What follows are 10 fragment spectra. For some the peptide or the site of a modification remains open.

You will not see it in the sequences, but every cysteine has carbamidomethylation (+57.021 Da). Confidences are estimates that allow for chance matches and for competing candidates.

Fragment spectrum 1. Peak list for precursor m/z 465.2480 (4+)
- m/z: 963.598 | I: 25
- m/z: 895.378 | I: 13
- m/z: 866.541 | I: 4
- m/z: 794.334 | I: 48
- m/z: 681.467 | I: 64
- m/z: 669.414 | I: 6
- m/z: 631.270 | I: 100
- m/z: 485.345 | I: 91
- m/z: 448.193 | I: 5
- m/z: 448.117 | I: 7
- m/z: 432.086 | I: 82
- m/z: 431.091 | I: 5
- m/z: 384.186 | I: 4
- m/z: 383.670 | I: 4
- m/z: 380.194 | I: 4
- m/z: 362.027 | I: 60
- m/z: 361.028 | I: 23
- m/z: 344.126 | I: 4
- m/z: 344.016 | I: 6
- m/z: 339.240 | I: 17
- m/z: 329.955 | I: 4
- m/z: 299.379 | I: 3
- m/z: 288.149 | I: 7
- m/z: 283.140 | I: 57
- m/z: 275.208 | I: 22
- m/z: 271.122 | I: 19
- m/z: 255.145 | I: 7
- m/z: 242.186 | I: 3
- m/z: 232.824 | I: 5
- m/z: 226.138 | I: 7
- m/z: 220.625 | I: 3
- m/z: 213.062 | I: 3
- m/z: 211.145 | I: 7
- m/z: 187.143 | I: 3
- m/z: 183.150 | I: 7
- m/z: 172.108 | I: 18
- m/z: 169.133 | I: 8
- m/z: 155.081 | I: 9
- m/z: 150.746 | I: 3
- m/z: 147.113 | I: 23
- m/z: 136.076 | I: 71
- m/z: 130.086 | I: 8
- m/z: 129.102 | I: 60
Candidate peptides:
  MRPMDYTPGQPVPLKK, 99%
Precursor mass error: -0.6 ppm | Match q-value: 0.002 | Taxon: Nitrososphaera viennensis | Termini: one end was not made by the enzyme
Assignments:
y(1)-H2O+: 129.102
y(1)-NH3+: 130.086
imm. Y: 136.076
y(1)+: 147.113
int. PG: 155.081
int. PL-CO: 183.150
int. PL: 211.145
int. LK: 242.186
b(2)-NH3+: 271.122
y(2)+: 275.208
int. PGQ: 283.140
b(2)+: 288.149
int. PLK: 339.240
int. PMD: 344.126
int. PGQP: 380.194
int. TPGQ: 384.186
b(7)++: 448.193
y(4)+: 485.345
b(5)+: 631.270
y(6)+: 681.467
b(6)+: 794.334
y(8)+: 866.541
b(7)+: 895.378
y(9)+: 963.598

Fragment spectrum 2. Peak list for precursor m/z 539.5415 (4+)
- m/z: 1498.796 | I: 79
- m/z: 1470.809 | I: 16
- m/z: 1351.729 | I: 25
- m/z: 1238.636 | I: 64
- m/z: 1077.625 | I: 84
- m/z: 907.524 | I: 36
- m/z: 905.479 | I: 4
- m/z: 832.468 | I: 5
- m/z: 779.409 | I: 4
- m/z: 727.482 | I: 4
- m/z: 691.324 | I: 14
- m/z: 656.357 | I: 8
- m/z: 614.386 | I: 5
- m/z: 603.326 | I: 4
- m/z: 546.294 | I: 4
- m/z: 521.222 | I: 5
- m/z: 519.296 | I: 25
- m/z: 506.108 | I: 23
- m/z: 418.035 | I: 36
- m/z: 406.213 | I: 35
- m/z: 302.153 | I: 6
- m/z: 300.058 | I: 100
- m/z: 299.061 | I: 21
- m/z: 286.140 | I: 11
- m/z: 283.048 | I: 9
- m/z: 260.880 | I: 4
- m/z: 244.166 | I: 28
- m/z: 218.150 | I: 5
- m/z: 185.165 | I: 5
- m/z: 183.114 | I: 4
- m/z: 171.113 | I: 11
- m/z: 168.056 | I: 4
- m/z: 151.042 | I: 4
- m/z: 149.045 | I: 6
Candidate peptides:
  NMALNRRPLGDIFHLGMAK at M+1, 90%
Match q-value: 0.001 | Taxon: Nitrososphaera viennensis
Assignments:
y(2)+: 218.150
int. LGD: 286.140
int. LGM: 302.153
y(4)+: 406.213
y(5)+: 519.296
y(6)+: 656.357
b(11)+: 1238.636
b(12)+: 1351.729
a(13)+: 1470.809
b(13)+: 1498.796

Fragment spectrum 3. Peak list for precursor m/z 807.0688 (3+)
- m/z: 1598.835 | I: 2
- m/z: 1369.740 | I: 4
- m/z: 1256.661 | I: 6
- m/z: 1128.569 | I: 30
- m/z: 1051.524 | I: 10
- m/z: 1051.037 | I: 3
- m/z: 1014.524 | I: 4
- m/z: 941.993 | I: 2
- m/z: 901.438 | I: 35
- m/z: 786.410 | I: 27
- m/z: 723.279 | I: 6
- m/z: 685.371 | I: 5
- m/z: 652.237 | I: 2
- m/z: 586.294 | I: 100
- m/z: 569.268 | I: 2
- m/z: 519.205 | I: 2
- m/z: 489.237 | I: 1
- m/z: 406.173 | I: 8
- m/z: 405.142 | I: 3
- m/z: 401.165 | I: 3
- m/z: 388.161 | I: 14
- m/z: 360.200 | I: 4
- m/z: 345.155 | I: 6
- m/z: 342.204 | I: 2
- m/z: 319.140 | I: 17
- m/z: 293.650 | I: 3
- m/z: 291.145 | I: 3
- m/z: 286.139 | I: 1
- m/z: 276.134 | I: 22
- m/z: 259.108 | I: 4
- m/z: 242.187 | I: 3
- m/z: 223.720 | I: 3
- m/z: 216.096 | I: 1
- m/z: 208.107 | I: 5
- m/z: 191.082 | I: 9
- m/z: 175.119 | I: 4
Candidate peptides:
  (+43.01)-FQSMDAVDILKNIDTVPENAR, 90%
Precursor mass error: -0.1 ppm | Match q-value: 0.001 | Taxon: Nitrososphaera viennensis
Assignments:
y(1)+: 175.119
b(1)+: 191.082
int. QS: 216.096
int. LK: 242.187
int. DAV: 286.139
a(2)+: 291.145
y(5)++: 293.650
b(2)+: 319.140
int. DIL: 342.204
y(3)+: 360.200
b(3)-H2O+: 388.161
int. DAVD: 401.165
int. SMDA: 405.142
b(3)+: 406.173
y(4)+: 489.237
b(4)-H2O+: 519.205
y(5)-NH3+: 569.268
y(5)+: 586.294
b(5)+: 652.237
y(6)+: 685.371
b(6)+: 723.279
y(7)+: 786.410
y(8)+: 901.438
y(17)++: 941.993
y(9)+: 1014.524
y(19)++: 1051.037
y(10)+: 1128.569
y(11)+: 1256.661
y(12)+: 1369.740

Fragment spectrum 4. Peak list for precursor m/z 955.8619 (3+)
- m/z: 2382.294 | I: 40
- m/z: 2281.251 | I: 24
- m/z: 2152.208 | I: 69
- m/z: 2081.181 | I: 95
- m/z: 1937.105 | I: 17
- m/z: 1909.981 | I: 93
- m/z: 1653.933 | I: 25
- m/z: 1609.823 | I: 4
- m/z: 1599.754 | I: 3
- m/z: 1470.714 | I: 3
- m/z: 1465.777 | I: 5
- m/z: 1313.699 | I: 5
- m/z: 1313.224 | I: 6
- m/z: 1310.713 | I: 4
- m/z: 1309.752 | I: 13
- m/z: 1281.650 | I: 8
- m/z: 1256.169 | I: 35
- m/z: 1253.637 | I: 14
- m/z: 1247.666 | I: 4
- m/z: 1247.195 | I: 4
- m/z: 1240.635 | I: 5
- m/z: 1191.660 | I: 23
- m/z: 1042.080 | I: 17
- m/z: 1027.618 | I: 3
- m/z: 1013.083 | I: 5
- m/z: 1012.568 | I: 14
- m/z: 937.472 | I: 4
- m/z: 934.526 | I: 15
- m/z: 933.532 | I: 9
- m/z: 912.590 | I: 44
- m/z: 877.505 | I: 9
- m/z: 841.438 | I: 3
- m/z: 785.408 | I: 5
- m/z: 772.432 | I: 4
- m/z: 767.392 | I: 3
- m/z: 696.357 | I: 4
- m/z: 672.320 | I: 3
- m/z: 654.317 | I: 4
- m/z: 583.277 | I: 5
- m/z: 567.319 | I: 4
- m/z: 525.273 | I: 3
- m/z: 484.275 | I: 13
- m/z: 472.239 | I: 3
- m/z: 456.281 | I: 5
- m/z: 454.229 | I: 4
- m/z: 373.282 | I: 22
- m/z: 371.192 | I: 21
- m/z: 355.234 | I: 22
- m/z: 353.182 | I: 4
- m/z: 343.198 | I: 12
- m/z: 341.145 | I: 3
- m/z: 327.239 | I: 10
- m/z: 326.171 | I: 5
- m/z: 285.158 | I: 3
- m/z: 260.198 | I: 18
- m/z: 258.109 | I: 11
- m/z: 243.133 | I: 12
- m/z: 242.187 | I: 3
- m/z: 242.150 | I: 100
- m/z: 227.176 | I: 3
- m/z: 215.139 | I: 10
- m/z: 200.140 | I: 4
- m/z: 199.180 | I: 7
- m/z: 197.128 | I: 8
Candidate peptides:
  GAIIETEAGSALVTSRPGQN(+0.98)GVVNAVLIK, 98%
Precursor mass error: +1.1 ppm | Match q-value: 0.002 | Taxon: Nitrososphaera viennensis
Assignments:
int. II-CO: 199.180
int. IE-CO: 215.139
int. II: 227.176
b(3)+: 242.150
y(2)-H2O+: 242.187
int. IE: 243.133
int. EAG: 258.109
y(2)+: 260.198
int. VNA: 285.158
a(4)+: 327.239
b(4)+: 355.234
int. N(+0.98)GVV: 371.192
y(3)+: 373.282
a(5)+: 456.281
b(5)+: 484.275
b(6)-H2O+: 567.319
b(7)-H2O+: 696.357
b(8)-H2O+: 767.392
b(8)+: 785.408
y(9)+: 912.590
y(18)++: 933.532
y(20)++: 1012.568
y(10)+: 1027.618
y(24)++: 1191.660
y(25)-NH3++: 1247.666
y(25)++: 1256.169
y(13)+: 1309.752
b(14)+: 1313.699
y(16)+: 1653.933
y(19)+: 1937.105
y(21)+: 2081.181
y(22)+: 2152.208
y(23)+: 2281.251
y(24)+: 2382.294

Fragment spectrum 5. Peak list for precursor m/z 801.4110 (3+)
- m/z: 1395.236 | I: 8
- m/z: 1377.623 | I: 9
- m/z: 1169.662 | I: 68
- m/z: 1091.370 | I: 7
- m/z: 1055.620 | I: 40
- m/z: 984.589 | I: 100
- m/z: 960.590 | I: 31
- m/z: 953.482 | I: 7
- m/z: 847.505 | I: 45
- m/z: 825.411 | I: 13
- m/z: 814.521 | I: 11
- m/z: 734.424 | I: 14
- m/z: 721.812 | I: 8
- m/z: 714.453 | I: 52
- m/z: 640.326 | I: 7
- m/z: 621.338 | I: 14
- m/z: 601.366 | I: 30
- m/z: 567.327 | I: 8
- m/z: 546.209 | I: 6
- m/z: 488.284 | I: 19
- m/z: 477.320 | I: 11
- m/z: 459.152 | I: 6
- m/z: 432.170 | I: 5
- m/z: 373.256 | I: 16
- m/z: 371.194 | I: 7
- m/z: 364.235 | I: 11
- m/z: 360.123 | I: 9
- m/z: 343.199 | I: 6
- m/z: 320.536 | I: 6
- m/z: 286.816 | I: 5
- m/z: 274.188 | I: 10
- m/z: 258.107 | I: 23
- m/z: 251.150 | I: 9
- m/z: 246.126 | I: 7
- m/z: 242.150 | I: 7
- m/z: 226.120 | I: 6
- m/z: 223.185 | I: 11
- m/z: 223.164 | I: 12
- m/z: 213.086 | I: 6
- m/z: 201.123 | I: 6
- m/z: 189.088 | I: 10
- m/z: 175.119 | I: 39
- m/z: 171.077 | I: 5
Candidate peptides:
  AADIIHILIPDM(+15.99)EQEETYKR at M+1, 98%
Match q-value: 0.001 | Taxon: Nitrososphaera viennensis
Assignments:
y(1)+: 175.119
b(3)+: 258.107
a(4)+: 343.199
int. PDM(+15.99): 360.123
int. IIH: 364.235
b(4)+: 371.194
int. IIHI: 477.320
y(4)+: 567.327
b(6)+: 621.338
b(7)+: 734.424
y(6)+: 825.411
b(8)+: 847.505
b(9)+: 960.590
y(11)-CH4SO+: 1377.623

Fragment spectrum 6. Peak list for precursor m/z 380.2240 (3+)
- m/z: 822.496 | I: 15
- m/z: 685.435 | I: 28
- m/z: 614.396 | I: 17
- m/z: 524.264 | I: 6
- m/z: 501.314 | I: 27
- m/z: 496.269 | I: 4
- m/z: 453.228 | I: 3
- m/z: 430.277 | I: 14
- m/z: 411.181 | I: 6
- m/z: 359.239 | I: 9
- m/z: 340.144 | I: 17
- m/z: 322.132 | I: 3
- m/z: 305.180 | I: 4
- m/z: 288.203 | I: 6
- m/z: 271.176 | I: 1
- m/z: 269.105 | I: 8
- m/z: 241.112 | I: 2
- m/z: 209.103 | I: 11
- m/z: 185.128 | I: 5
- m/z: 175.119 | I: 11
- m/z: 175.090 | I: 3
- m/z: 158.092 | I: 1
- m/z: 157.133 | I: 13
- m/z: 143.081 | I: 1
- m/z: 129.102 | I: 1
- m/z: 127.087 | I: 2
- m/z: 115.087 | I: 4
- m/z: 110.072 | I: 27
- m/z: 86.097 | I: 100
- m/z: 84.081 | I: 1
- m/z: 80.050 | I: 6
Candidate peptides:
  LAMHAIAAAIR at M+1, 99%
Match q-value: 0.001 | Taxon: Nitrososphaera viennensis
Assignments:
imm. L/I: 86.097
imm. H: 110.072
int. AA-CO: 115.087
int. AA: 143.081
a(2)+: 157.133
y(1)-NH3+: 158.092
y(1)+: 175.119
b(2)+: 185.128
int. HA: 209.103
int. MH-CO: 241.112
int. MH: 269.105
y(2)-NH3+: 271.176
y(2)+: 288.203
int. AMH: 340.144
y(3)+: 359.239
int. AMHA: 411.181
y(4)+: 430.277
b(4)+: 453.228
a(5)+: 496.269
y(5)+: 501.314
b(5)+: 524.264
y(6)+: 614.396
y(7)+: 685.435
y(8)+: 822.496

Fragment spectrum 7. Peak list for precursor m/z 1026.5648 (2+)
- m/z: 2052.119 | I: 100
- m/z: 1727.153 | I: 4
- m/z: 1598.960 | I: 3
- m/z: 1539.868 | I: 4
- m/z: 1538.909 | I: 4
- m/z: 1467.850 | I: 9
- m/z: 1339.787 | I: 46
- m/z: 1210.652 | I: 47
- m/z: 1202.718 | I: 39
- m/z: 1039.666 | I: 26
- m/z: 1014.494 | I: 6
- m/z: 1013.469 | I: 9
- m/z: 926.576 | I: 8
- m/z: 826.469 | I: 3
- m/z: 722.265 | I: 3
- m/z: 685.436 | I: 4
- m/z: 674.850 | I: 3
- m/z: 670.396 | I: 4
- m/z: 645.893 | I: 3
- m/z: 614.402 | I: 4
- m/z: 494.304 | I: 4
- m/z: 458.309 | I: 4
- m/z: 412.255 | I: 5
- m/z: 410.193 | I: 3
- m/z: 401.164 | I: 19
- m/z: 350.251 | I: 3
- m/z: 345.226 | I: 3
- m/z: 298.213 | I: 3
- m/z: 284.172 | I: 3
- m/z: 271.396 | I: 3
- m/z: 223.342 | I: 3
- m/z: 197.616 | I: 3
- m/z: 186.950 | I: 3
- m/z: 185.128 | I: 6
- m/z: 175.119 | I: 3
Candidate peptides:
  GIDDIAQHYLAK(+42.01)AGVLAVR, 85%
Precursor mass error: -0.6 ppm | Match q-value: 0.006 | Taxon: Nitrososphaera viennensis
Assignments:
y(1)+: 175.119
int. IA: 185.128
y(3)+: 345.226
b(4)+: 401.164
y(4)+: 458.309
y(6)+: 614.402
y(12)++: 670.396
y(7)+: 685.436
y(9)+: 926.576
b(9)+: 1013.469
y(10)+: 1039.666
y(11)+: 1202.718
y(12)+: 1339.787
y(13)+: 1467.850
parent+: 2052.119

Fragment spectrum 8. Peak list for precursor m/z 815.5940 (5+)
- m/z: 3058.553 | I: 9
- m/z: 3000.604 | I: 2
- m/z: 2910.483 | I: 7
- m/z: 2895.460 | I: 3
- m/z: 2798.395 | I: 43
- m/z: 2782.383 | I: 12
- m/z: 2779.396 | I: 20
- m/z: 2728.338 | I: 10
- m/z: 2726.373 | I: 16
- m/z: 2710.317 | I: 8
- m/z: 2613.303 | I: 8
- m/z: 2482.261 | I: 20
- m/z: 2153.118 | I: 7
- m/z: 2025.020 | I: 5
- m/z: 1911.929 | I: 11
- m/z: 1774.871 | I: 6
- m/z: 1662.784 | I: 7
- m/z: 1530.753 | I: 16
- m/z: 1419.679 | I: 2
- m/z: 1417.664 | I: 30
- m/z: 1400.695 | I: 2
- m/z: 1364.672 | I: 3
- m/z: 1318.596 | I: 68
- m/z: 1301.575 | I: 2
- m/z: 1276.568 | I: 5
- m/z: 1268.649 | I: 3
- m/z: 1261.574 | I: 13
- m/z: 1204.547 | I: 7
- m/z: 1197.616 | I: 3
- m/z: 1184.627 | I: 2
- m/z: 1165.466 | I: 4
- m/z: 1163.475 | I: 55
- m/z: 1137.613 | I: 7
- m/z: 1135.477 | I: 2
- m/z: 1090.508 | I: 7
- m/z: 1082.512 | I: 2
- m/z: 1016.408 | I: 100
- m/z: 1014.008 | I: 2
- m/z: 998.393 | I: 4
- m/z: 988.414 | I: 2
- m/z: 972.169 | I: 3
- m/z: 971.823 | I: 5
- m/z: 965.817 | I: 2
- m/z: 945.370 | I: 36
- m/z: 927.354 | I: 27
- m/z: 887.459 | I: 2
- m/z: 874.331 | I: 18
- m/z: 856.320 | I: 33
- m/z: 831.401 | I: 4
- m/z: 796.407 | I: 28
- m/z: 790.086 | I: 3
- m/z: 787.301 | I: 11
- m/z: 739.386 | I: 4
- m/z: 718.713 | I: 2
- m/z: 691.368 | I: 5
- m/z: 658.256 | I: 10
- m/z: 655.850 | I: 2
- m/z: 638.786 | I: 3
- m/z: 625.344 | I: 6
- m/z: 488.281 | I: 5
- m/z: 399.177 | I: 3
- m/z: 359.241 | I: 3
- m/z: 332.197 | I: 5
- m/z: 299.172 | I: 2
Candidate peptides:
  HNFSGDESAAFLANMDTLKIHLMLVGGNYMGNHELAR, 99%
Precursor mass error: -0.2 ppm | Taxon: Nitrososphaera viennensis | Termini: one end was not made by the enzyme
Assignments:
int. LAN: 299.172
int. AFL: 332.197
y(3)+: 359.241
b(3)+: 399.177
y(4)+: 488.281
y(5)+: 625.344
b(12)++: 638.786
b(6)+: 658.256
y(6)+: 739.386
b(7)+: 787.301
y(7)+: 796.407
y(15)++: 831.401
b(8)-H2O+: 856.320
b(8)+: 874.331
b(9)-H2O+: 927.354
b(9)+: 945.370
a(10)+: 988.414
b(10)-H2O+: 998.393
b(10)+: 1016.408
y(9)+: 1090.508
a(11)+: 1135.477
b(11)+: 1163.475
y(10)+: 1204.547
y(11)+: 1261.574
b(12)+: 1276.568
y(12)-NH3+: 1301.575
y(12)+: 1318.596
y(13)+: 1417.664
y(14)+: 1530.753
y(16)+: 1774.871
y(17)+: 1911.929
y(18)+: 2025.020
y(19)+: 2153.118
y(22)+: 2482.261
y(23)+: 2613.303
y(24)-NH3+: 2710.317
y(25)+: 2798.395
y(27)+: 3058.553

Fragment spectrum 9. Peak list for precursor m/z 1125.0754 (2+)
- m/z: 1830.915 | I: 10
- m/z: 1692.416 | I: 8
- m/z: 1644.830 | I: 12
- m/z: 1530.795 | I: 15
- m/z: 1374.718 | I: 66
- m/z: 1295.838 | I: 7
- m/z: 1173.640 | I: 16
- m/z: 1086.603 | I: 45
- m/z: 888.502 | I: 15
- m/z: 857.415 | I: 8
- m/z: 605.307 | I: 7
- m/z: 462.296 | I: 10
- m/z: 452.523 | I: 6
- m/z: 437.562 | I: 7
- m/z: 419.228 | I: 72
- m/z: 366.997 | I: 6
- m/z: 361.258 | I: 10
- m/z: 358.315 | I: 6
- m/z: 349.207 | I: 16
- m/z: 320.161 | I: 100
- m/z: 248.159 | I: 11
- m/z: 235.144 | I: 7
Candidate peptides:
  (+43.01)-IYVWNGVSNSPTPLSEITTK, 85%
Precursor mass error: -0.6 ppm | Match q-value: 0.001 | Taxon: Nitrososphaera viennensis
Assignments:
y(2)+: 248.159
b(2)+: 320.161
y(3)+: 349.207
b(3)+: 419.228
y(4)+: 462.296
b(4)+: 605.307
y(8)+: 888.502
y(10)+: 1086.603
y(11)+: 1173.640
y(13)+: 1374.718
y(15)+: 1530.795
y(16)+: 1644.830
y(17)+: 1830.915

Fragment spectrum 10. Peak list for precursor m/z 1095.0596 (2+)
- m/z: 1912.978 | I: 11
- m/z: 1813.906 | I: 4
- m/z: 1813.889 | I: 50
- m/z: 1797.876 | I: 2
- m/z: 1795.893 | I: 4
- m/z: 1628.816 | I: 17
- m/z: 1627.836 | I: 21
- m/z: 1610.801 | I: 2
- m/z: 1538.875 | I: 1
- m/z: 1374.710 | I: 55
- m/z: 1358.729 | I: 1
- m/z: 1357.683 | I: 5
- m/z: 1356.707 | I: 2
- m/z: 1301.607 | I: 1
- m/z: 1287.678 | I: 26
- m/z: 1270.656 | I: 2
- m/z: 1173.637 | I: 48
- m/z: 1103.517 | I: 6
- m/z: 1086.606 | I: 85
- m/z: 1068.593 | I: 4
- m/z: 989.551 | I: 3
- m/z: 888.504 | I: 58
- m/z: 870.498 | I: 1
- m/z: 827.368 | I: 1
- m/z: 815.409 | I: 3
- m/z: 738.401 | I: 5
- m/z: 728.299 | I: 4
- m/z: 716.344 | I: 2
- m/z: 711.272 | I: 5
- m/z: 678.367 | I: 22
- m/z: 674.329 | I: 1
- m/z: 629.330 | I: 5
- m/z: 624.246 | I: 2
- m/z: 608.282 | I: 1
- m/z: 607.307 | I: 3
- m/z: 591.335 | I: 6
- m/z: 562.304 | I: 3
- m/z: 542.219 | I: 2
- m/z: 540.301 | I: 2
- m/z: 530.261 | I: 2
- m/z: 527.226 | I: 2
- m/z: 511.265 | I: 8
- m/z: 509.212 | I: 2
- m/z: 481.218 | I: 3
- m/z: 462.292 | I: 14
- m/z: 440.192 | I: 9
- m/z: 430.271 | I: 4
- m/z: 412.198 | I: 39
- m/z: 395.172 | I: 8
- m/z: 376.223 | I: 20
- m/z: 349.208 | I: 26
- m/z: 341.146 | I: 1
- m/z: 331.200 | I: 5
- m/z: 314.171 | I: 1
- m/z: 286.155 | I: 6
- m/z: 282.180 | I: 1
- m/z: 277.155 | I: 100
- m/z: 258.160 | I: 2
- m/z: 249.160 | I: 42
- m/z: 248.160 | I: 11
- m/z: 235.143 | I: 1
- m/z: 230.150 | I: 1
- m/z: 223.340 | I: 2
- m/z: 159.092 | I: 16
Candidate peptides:
  IYVWN(-17.03)GVSNSPTPLSEITTK, 70%
Assignments:
imm. W: 159.092
y(2)-H2O+: 230.150
y(2)+: 248.160
a(2)+: 249.160
int. VW-CO: 258.160
b(2)+: 277.155
int. VW: 286.155
y(3)-H2O+: 331.200
int. N(-17.03)GVS: 341.146
y(3)+: 349.208
b(3)+: 376.223
int. VWN(-17.03)G: 440.192
y(4)+: 462.292
int. PLSEI: 540.301
b(4)+: 562.304
y(5)+: 591.335
y(6)+: 678.367
b(6)+: 716.344
b(7)+: 815.409
y(8)-H2O+: 870.498
y(8)+: 888.504
y(9)+: 989.551
y(10)-H2O+: 1068.593
y(10)+: 1086.606
b(10)+: 1103.517
y(11)+: 1173.637
y(12)-NH3+: 1270.656
y(12)+: 1287.678
b(12)+: 1301.607
y(13)-H2O+: 1356.707
y(13)-NH3+: 1357.683
y(13)+: 1374.710
y(16)-NH3+: 1610.801
y(17)-H2O+: 1795.893
y(17)+: 1813.889
y(18)+: 1912.978

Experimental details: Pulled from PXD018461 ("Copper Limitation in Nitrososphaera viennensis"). Taxonomy: Nitrososphaera viennensis EN76. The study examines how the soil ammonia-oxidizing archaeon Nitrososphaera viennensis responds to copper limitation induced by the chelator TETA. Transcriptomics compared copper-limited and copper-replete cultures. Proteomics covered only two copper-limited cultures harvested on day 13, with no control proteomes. The sample was digested using trypsin. Tandem mass spectra were obtained on Q Exactive Plus. The software merged each recognised isotope cluster into one peak at charge 1.